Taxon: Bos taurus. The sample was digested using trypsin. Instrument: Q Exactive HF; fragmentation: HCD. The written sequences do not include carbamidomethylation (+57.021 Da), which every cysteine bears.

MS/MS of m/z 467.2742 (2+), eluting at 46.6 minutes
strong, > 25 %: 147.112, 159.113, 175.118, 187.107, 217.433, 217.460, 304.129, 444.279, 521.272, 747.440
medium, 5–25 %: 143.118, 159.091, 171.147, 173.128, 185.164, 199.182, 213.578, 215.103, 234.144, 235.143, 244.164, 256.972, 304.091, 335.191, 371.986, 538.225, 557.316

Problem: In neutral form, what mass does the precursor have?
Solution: In daltons, 932.534, from (m/z − 1.00728) × 2.

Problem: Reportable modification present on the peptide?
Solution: Negative.

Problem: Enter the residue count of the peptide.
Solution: Length: 8 residues.

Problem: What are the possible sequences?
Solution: SVIIWTSK
Certainty: 98%

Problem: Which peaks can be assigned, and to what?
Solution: 147.11 = y1 +K | 234.14 = y2 +S | 335.19 = y3 +T | 521.27 = y4 +W | 747.44 = y6 +II | 187.11 = b2 +SV | 159.11 = a2 | 159.09 = imm(W)

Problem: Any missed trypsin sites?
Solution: Missed cleavages: none.

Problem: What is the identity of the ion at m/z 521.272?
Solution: The peak at m/z 521.272 is the ion y4, which here means the last 4 residues (WTSK), charge 1+.

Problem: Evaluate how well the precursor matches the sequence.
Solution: The deviation from the calculated m/z of 467.2738 is +0.8 ppm.

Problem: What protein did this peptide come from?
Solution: Intraflagellar transport protein 122 homolog (IFT122, A0AAA9SFN2), residues 76 to 83.